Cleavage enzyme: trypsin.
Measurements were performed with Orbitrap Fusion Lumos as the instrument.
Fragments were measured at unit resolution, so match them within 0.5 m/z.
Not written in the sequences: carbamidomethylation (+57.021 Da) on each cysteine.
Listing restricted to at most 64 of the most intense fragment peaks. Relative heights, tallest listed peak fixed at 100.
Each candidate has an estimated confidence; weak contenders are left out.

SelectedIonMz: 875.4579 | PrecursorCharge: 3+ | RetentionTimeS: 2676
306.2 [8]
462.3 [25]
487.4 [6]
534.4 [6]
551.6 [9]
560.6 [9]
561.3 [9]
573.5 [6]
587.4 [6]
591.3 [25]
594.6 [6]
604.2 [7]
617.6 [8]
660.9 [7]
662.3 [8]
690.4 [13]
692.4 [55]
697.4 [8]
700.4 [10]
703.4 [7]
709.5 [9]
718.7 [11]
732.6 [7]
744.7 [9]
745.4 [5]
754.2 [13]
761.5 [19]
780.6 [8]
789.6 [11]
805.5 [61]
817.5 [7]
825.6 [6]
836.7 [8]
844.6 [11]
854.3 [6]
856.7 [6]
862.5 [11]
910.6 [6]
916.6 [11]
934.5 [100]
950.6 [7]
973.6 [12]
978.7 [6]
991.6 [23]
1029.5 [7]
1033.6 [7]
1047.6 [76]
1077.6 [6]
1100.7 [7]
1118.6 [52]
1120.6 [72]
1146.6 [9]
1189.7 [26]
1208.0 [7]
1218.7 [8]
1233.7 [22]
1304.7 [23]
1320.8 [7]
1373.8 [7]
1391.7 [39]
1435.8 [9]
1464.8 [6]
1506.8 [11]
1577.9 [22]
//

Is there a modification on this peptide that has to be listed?
None.

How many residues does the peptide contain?
25 residues long.

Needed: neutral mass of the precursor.
Result 2623.352 Da; calc: (m/z − 1.00728) × 3.

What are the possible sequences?
GLIHLGVATEEISDAALEITEGVMR
ID confidence: 99%

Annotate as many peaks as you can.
[(306.2, "y2"), (462.3, "y4"), (534.4, "b5"), (591.3, "y5"), (617.6, "b12^2"), (660.9, "b13^2"), (690.4, "b7"), (692.4, "y6"), (709.5, "b14-H2O^2"), (718.7, "b14^2"), (754.2, "b15^2"), (761.5, "b8"), (780.6, "b16-H2O^2"), (789.6, "b16^2"), (805.5, "y7"), (817.5, "y15^2"), (844.6, "b9-H2O"), (862.5, "b9"), (910.6, "b18^2"), (916.6, "y8-H2O"), (934.5, "y8"), (973.6, "b10-H2O"), (991.6, "b10"), (1029.5, "y9-H2O"), (1047.6, "y9"), (1100.7, "y10-H2O"), (1118.6, "y10"), (1120.6, "b11"), (1189.7, "y11"), (1218.7, "y23-H2O^2"), (1233.7, "b12"), (1304.7, "y12"), (1320.8, "b13"), (1373.8, "y13-H2O"), (1391.7, "y13"), (1435.8, "b14"), (1506.8, "b15"), (1577.9, "b16")]